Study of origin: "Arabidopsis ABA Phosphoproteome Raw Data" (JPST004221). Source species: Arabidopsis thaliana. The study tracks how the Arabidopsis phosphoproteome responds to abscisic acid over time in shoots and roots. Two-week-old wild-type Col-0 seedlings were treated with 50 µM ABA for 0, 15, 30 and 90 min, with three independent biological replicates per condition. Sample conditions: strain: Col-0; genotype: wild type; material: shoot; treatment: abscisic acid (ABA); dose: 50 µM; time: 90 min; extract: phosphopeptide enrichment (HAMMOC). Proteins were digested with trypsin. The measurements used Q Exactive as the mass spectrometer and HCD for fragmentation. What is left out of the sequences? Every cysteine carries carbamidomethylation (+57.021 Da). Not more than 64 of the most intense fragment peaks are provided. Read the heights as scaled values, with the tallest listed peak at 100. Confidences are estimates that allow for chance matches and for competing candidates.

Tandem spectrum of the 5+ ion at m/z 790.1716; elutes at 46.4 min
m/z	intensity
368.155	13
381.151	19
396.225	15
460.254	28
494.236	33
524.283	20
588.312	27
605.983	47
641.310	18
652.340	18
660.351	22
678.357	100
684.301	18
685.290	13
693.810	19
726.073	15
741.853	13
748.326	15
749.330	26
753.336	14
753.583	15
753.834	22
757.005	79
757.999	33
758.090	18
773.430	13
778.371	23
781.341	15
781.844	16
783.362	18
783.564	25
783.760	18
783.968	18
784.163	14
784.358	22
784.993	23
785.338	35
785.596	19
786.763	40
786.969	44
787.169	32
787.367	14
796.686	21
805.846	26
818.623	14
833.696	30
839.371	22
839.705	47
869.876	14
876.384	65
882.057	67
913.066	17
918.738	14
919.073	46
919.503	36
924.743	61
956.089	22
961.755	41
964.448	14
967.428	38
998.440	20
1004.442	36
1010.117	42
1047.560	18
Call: ENHLLALQQQQQQQQHQQQNENSAMWHQGHGSR - secure
Mods: none | Molecular formula: C162H248N60O55S | Mass error: +1.1 ppm | Bond coverage: 16 of 32 | Neutral mass: 3945.822 Da | Order taken from the database: E1-H3, L5-A6, Q14-Q18, N20-E21, N22-M25, Q28-R33
What each peak is: {"b3": 381.151, "b7 2+": 396.225, "b8 2+": 460.254, "b4": 494.236, "b9 2+": 524.283, "b10 2+": 588.312, "y6": 641.310, "b11 2+": 652.340, "b6-H2O": 660.351, "b6": 678.357, "y12 2+": 684.301, "b7-H2O": 773.430, "y7": 778.371, "p-NH3 5+": 786.763, "p-NH3 5+ M+1": 786.969, "p-NH3 5+ M+2": 787.169, "p-NH3 5+ M+3": 787.367, "y20 3+": 796.686, "y14 2+": 805.846, "y21 3+": 839.371, "y21 3+ M+1": 839.705, "y15 2+": 869.876, "y22 3+": 882.057, "b8": 919.503, "y23 3+": 924.743, "y8": 964.448, "y24 3+": 967.428, "y25 3+": 1010.117, "b9": 1047.560}